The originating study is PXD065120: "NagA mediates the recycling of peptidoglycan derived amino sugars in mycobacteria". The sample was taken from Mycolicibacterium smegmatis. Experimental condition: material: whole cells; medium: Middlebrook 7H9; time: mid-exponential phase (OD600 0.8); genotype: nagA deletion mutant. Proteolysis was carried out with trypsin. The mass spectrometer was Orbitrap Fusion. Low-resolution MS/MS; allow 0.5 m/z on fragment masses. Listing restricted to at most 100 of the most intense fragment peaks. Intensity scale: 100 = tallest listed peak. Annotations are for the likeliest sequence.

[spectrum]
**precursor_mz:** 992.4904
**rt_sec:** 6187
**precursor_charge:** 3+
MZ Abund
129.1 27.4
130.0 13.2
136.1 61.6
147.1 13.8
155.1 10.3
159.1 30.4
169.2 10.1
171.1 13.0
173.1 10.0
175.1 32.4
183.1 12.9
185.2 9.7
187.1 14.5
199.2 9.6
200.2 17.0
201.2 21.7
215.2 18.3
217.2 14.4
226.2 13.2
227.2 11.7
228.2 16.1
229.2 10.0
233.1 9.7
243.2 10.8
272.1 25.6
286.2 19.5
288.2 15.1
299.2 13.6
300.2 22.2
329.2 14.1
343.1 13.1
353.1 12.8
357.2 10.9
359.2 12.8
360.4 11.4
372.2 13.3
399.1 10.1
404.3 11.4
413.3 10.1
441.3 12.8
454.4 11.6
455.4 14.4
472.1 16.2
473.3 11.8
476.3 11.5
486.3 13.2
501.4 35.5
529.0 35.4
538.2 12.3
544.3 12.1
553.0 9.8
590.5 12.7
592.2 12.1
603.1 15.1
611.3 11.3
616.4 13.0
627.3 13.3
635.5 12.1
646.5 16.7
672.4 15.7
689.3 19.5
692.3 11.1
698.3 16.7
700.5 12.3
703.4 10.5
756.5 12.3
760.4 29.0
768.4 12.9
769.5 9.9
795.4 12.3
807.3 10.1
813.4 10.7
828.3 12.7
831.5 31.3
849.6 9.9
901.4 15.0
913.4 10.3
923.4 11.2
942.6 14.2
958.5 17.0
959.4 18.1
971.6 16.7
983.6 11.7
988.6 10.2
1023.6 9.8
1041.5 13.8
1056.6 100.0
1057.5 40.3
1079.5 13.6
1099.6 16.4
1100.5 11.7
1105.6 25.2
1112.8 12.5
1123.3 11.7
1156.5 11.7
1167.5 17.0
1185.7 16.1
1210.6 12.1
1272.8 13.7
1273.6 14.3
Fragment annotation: y1 +R (175.1), y2 +L (288.2), y3 +A (359.2), y5 +AA (501.4), y6 +D (616.4), y7 +S (703.4), y8 +G (760.4), y9 +A (831.5), y10 +Q (959.4), y11 +P (1056.6), y11++ (529.0), y12 +E (1185.7), y13 +S (1272.8), b2 +WL (300.2), b4 +PG (454.4), b6 +ML (698.3), b9 +SGE (971.6), b10 +Q (1099.6), b25++ (1273.6), y9-H2O (813.4), a2 (272.1), immonium Y (136.1), immonium W (159.1), y11 M+1 (1057.5), b10 M+1 (1100.5)
Proposed peptide: WLPGMLSGEQIGAYSLSEPQAGSDAAALR, 0.99
PTMs: none
Formula: C130H203N35O43S
Calculated mass: 2974.4495 Da
Matched intensity: 39%
Bonds covered: 18 of 28
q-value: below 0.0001
Organism: Mycolicibacterium smegmatis
Observed mass: 2974.449 Da
Order taken from the database: W1-L2, P3-G4, M5-L6, S7-E9, I11-L16